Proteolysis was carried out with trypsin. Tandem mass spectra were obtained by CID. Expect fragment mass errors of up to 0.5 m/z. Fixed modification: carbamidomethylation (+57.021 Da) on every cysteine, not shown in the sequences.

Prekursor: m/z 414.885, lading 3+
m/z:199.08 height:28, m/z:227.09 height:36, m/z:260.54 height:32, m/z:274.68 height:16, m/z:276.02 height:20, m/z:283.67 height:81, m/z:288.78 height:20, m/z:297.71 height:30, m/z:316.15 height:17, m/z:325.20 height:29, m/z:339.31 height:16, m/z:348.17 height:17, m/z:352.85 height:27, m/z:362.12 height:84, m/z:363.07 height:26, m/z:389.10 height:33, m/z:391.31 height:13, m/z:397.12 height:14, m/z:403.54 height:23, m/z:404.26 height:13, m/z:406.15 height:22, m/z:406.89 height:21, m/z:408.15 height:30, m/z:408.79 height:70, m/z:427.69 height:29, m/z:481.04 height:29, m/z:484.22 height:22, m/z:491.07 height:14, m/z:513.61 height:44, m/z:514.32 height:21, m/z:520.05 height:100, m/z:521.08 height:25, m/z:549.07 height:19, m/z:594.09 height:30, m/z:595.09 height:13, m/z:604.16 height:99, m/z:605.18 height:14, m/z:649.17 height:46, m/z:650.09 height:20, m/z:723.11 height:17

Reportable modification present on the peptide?
None.

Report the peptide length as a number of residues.
The peptide has 10 residues.

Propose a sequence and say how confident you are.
{"LHETLEMLEK": "99%"}

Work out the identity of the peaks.
260.54 -> y4 2+ | 276.02 -> y2 | 297.71 -> b5 2+ | 316.15 -> y5-H2O 2+ | 325.20 -> y5 2+ | 362.12 -> b6 2+ | 389.10 -> y3 | 408.79 -> p-H2O 3+ | 427.69 -> b7 2+ | 481.04 -> b4 | 484.22 -> b8 2+ | 520.05 -> y4 | 521.08 -> y4 M+1 | 549.07 -> b9 2+ | 594.09 -> b5 | 595.09 -> b5 M+1 | 649.17 -> y5 | 650.09 -> y5 M+1 | 723.11 -> b6

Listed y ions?
y2, y3, y4 and y5.

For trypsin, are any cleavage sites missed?
Zero missed sites.